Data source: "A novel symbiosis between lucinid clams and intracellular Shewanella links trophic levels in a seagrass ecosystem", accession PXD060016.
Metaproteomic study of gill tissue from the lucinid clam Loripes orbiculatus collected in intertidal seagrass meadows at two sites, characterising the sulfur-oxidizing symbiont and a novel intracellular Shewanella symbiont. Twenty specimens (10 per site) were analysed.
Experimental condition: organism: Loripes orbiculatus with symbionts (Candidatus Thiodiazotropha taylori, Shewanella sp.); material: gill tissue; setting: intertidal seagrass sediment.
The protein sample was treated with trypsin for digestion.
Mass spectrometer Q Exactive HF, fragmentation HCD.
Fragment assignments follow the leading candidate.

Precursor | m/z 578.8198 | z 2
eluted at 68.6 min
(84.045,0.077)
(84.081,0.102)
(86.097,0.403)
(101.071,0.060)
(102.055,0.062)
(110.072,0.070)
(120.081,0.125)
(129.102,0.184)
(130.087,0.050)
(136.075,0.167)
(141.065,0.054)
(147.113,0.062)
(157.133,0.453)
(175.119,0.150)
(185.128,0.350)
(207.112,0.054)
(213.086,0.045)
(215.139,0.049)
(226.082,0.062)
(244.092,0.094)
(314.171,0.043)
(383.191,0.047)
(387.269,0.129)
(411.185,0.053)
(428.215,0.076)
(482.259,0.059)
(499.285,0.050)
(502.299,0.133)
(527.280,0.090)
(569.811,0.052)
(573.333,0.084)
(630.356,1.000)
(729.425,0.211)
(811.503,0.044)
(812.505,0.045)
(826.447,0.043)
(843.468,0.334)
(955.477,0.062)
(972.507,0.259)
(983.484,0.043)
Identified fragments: [(175.119, "y1"), (387.269, "y3"), (502.299, "y4"), (573.333, "y5"), (630.356, "y6"), (729.425, "y7"), (843.468, "y8"), (972.507, "y9"), (185.128, "b2"), (314.171, "b3"), (428.215, "b4"), (527.280, "b5"), (826.447, "y8-NH3"), (955.477, "y9-NH3"), (411.185, "b4-NH3"), (157.133, "a2"), (499.285, "a5"), (569.811, "prec-H2O^2"), (226.082, "internal EN-H2O"), (244.092, "internal EN"), (84.045, "imm(E-H2O)"), (86.097, "imm(L/I)"), (102.055, "imm(E)")]
Call: ALENVGADIVR
ID confidence: 99%
Competing matches: none found
Modifications: none
Share of listed intensity explained: 77%
Bonds covered: 8 of 10
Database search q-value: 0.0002
Measured neutral mass: 1155.625 Da